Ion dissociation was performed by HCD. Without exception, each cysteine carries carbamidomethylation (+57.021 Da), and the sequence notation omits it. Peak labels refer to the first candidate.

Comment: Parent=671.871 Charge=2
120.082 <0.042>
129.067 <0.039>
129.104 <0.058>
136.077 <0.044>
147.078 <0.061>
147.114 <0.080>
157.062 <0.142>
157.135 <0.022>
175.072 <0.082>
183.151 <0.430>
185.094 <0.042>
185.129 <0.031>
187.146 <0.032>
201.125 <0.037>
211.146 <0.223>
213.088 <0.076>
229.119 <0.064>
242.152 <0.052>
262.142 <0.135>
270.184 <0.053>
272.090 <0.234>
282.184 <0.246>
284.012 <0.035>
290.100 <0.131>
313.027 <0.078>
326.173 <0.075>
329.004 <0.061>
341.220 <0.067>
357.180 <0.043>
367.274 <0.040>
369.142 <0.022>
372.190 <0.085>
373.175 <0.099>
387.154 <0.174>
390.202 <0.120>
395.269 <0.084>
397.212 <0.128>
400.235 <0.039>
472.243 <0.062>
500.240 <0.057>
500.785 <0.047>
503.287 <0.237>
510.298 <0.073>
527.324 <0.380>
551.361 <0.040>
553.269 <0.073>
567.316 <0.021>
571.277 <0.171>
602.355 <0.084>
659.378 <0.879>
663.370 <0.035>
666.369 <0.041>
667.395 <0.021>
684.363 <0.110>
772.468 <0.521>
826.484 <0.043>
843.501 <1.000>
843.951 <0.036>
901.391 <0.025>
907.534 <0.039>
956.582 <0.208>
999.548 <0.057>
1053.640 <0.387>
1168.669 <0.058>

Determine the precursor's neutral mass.
The calculation (m/z − 1.00728) × 2 returns 1341.727 Da.

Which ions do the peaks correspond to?
843.501 y8, 659.378 y6, 772.468 y7, 183.151 int(PI-CO), 1053.640 y10, 527.324 y10(2+), 282.184 int(PIA), 503.287 y4, 272.090 b3-H2O, 211.146 int(PI), 956.582 y9, 387.154 b4, 571.277 b6, 157.062 b2-H2O, 262.142 y2, 290.100 b3, 397.212 int(DPIA), 390.202 y3, 684.363 b7, 373.175 y3-NH3, 372.190 y3-H2O, 602.355 y5, 395.269 int(PIAL), 175.072 b2, 147.114 y1, 213.088 int(DP), 326.173 int(DPI), 553.269 b6-H2O, 341.220 int(VLQ), 472.243 a5, 147.078 a2, 129.104 y1-H2O, 1168.669 y11, 500.240 b5, 270.184 int(LGV), 242.152 int(LQ), 357.180 int(LQD), 185.094 int(DP-CO), 551.361 int(PIALGV), 185.129 int(IA), 157.135 int(IA-CO), 369.142 b4-H2O

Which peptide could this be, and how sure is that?
SSDPIALGVLQDK [99%]

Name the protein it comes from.
Ubiquitin-like protein 7 (UBL7, Q96S82), residues 151 to 163.

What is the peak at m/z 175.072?
That's b2 at m/z 175.072, in other words the first 2 residues (SS), charge 1+.

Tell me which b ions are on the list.
b2, b3, b4, b5, b6 and b7.